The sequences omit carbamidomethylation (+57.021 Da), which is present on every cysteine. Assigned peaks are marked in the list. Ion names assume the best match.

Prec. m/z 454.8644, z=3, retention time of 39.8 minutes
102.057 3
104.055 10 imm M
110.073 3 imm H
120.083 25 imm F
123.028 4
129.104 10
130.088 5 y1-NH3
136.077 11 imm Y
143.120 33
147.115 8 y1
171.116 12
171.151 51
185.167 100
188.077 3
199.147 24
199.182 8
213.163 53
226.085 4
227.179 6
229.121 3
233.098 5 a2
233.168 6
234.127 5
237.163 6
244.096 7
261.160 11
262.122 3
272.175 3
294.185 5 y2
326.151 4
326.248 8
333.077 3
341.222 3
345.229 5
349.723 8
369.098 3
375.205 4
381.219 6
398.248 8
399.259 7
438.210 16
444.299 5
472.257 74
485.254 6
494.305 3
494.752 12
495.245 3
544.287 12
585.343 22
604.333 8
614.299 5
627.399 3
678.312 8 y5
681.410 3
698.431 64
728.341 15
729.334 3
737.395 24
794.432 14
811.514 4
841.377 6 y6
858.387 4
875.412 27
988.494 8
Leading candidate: MENFYSCHFK
Conf.: highly likely, 90%
Chemical formula: C61H83N15O17S2; Error: +13.3 ppm; Cleavages seen: 4 of 9; Protein match: Helicase-exonuclease AddAB subunit AddB (addB, A0AAW9K0A0); Residues: 833-842; Measured neutral mass: 1361.571 Da

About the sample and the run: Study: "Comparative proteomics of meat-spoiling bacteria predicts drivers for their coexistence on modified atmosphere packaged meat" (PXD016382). Recorded for this sample: material: bacterial cells; medium: meat simulation medium; time: exponential growth phase. The protease here was trypsin. MS2 spectra: HCD, acquired on Q Exactive HF-X.